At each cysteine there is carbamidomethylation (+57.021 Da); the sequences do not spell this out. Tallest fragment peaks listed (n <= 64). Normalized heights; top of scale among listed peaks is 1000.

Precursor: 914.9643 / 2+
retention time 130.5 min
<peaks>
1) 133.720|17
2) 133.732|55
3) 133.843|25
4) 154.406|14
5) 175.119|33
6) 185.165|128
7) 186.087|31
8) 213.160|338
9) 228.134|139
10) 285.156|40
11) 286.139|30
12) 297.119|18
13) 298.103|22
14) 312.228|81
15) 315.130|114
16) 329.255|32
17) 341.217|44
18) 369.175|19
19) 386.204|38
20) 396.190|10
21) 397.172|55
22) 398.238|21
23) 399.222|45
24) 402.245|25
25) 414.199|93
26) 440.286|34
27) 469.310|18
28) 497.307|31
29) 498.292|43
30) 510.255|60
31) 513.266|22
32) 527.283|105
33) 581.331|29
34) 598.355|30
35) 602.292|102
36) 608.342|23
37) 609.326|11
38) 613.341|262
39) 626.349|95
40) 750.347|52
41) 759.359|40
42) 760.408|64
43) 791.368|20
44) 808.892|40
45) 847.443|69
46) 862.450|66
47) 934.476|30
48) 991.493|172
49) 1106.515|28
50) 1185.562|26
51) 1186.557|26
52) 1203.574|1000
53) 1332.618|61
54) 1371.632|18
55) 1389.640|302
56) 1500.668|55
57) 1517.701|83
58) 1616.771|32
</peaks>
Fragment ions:
175.119 → y1 +R
402.245 → y4 +GGI
613.341 → y6 +PN
760.408 → y7 +F
847.443 → y8 +S
934.476 → y9 +S
991.493 → y10 +G
1106.515 → y11 +D
1203.574 → y12 +P
602.292 → y12++
1332.618 → y13 +E
1389.640 → y14 +G
1517.701 → y15 +Q
759.359 → y15++
1616.771 → y16 +V
808.892 → y16++
213.160 → b2 +VL
312.228 → b3 +V
440.286 → b4 +Q
497.307 → b5 +G
626.349 → b6 +E
1185.562 → y12-H2O
1186.557 → y12-NH3
1371.632 → y14-H2O
1500.668 → y15-NH3
750.347 → y15-H2O++
608.342 → b6-H2O
609.326 → b6-NH3
185.165 → a2
469.310 → a5
598.355 → a6
186.087 → internal-QG
228.134 → internal-VQ
285.156 → internal-VQG
297.119 → internal-QGE-H2O
315.130 → internal-QGE
341.217 → internal-LVQ
398.238 → internal-LVQG
414.199 → internal-VQGE
Assignment: VLVQGEPDGSSFPNGGIR (99%)
Molecular formula: C79H125N23O27
Bond coverage: 13 of 17
Neutral mass: 1827.914 Da
Residues the ladder does not order: V1-L2, P13-N14, G15-I17

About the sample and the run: Conditions of this sample: organism: Synechococcus; treatment: cyanophage infection. enzyme=trypsin. Which instrument and fragmentation? Q Exactive and HCD.